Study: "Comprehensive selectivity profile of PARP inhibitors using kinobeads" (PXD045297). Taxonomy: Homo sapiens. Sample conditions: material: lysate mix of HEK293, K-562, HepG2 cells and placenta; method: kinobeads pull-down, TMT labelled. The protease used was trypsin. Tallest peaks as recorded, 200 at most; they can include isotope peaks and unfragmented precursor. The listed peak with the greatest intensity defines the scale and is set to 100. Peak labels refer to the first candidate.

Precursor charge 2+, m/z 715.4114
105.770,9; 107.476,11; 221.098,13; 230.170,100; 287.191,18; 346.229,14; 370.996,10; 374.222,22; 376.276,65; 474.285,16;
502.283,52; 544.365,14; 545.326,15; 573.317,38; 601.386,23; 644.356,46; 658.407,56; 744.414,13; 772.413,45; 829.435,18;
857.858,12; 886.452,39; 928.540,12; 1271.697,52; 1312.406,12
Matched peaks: 230.17 is intact tag, 287.19 is b1, 346.23 is a2, 374.22 is b2, 376.28 is y1, 474.29 is a3, 502.28 is b3, 544.37 is y3, 545.33 is a4, 573.32 is b4, 601.39 is y4, 644.36 is b5, 658.41 is y5, 744.41 is a6, 772.41 is b6, 829.44 is b7, 886.45 is b8, 928.54 is y8
Candidate: (+229.16)-GSQAAQGGPAK(+229.16)
ID confidence: confident
Chemical formula: C55[13C]8H106N16[15N]2O19 | Calculated monoisotopic mass: 1428.8091 Da | Mass error: -0.6 ppm | Share of listed intensity explained: 84% | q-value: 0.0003 | Measured neutral mass: 1428.808 Da | Order not fixed by the main ion series: P9-A10